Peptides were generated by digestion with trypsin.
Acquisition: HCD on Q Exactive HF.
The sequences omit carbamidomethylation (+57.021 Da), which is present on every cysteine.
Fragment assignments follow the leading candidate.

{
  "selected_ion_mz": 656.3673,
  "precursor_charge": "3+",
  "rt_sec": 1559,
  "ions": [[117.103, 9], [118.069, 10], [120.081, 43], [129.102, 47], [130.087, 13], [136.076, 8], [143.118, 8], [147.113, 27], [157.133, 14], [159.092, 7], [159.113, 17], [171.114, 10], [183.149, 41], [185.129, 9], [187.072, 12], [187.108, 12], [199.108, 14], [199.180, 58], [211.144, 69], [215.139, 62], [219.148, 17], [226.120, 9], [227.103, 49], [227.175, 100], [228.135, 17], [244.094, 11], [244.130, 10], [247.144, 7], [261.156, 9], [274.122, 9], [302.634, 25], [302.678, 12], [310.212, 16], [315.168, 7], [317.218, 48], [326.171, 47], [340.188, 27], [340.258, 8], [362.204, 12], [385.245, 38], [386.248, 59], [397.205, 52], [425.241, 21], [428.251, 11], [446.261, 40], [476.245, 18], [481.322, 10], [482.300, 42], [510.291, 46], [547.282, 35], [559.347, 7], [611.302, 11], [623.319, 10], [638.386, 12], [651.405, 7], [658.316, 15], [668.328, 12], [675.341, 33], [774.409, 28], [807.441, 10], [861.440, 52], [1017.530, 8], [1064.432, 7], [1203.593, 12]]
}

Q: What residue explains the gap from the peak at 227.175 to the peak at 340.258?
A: A difference of 113.083 is observed; it matches leucine or isoleucine (L/I), residue mass 113.084.

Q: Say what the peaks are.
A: y1-H2O (129.102), y1-NH3 (130.087), y1 (147.113), a2 (199.180), b2 (227.175), int. GEG (244.094), y2-NH3 (244.130), y2 (261.156), int. SVQ (315.168), int. PEV (326.171), int. IPE (340.188), b3 (340.258), y3 (362.204), int. PEVV (425.241), y4 (476.245), y5 (547.282), int. PEVVGE (611.302), y6-NH3 (658.316), y6 (675.341), y7 (774.409), y8 (861.440), y10 (1017.530), y12 (1203.593)

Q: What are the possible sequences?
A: LLIPEVVGEGVSVQANTNK
Confidence in the match: 99%